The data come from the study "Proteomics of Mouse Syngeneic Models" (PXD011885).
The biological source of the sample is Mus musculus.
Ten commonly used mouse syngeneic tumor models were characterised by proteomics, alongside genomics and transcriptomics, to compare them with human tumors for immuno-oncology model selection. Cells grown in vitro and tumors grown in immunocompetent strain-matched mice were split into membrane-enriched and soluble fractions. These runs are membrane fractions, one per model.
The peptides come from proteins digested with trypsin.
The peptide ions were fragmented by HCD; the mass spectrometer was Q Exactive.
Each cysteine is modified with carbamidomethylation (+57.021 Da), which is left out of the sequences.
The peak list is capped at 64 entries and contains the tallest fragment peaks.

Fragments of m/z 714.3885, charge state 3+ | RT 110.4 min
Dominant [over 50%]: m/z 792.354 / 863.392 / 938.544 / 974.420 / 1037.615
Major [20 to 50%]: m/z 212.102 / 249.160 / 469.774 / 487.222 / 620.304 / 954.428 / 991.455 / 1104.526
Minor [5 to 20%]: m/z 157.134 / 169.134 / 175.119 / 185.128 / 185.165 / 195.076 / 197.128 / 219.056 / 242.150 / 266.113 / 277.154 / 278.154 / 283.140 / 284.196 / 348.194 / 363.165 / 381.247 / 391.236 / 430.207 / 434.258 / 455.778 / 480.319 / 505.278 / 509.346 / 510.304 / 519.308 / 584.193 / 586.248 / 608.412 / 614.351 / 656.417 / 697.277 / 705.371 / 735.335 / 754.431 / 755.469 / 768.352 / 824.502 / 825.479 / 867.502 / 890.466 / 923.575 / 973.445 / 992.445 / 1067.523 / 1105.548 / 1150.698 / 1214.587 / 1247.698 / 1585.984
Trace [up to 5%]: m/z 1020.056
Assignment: NPAFKPVLAVIQAGDDNLMK, probability 0.75
Neutral mass: 2140.144 Da
Fragment matches: y(2) (278.154) | y(3) (391.236) | y(4) (505.278) | y(5) (620.304) | y(6) (735.335) | y(7) (792.354) | y(8) (863.392) | y(9) (991.455) | y(10) (1104.526) | b(2) (212.102) | b(3) (283.140) | b(4) (430.207) | b(7) (754.431) | b(8) (867.502) | b(8)²⁺ (434.258) | b(9) (938.544) | b(9)²⁺ (469.774) | b(10) (1037.615) | b(10)²⁺ (519.308) | b(11) (1150.698) | y(9)-H2O (973.445) | y(9)-NH3 (974.420) | y(9)-H2O²⁺ (487.222) | b(2)-NH3 (195.076) | b(3)-NH3 (266.113) | b(10)-H2O²⁺ (510.304) | int LA-CO (157.134) | int PV-CO (169.134) | int LA (185.128) | int PV (197.128) | int IQ (242.150) | int VLA (284.196) | int PVLA (381.247) | int PVLAV (480.319)